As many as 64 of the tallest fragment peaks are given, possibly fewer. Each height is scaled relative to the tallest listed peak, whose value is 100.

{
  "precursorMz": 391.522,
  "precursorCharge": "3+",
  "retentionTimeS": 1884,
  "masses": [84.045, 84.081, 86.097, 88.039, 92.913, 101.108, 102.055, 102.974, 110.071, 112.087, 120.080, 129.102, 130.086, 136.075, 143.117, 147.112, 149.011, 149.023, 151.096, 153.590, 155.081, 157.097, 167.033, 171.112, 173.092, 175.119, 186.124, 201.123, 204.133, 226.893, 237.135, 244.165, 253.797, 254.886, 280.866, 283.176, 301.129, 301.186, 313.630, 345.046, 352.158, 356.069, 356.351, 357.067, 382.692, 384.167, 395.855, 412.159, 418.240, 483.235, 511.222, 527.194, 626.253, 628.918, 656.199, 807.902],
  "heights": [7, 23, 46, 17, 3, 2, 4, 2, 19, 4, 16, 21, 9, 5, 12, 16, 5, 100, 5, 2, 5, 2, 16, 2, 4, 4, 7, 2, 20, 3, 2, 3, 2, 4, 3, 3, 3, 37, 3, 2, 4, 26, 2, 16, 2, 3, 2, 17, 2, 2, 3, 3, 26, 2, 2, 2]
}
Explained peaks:
147.112	y(1)
204.133	y(2)
301.186	y(3)
151.096	y(3)(2+)
129.102	y(1)-H2O
130.086	y(1)-NH3
186.124	y(2)-H2O
283.176	y(3)-H2O
412.159	b(3)-H2O
511.222	b(4)-H2O
626.253	b(5)-H2O
313.630	b(5)-H2O(2+)
102.055	a(1)
84.045	imm(E-H2O)
84.081	imm(K-NH3)
86.097	imm(L/I)
88.039	imm(D)
101.108	imm(K)
110.071	imm(H)
136.075	imm(Y)
Assignment: EYHVDIDPGK, probability 90%
Molecular formula: C52H77N13O18
Bonds covered: 3 of 9
From protein: Putative Heavy metal efflux pump, CzcA family, Acriflavine resistance protein B (NITMOv2_2410, A0A0K2GCY9)
Order not fixed by the main ion series: E1-D7

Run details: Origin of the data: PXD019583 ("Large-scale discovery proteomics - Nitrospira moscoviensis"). Sample source (organism): Nitrospira moscoviensis. Experimental condition: run type: fraction series; strain: M-1; genome: NZ_CP011801.1; material: cells; medium: NOB mineral salts medium with nitrite; setting: membrane bioreactor, steady state; extract: soluble protein fraction, high pH reversed-phase fractionated; fraction: high pH fraction 8. Proteins were cut into peptides with trypsin. Instrument | Q Exactive.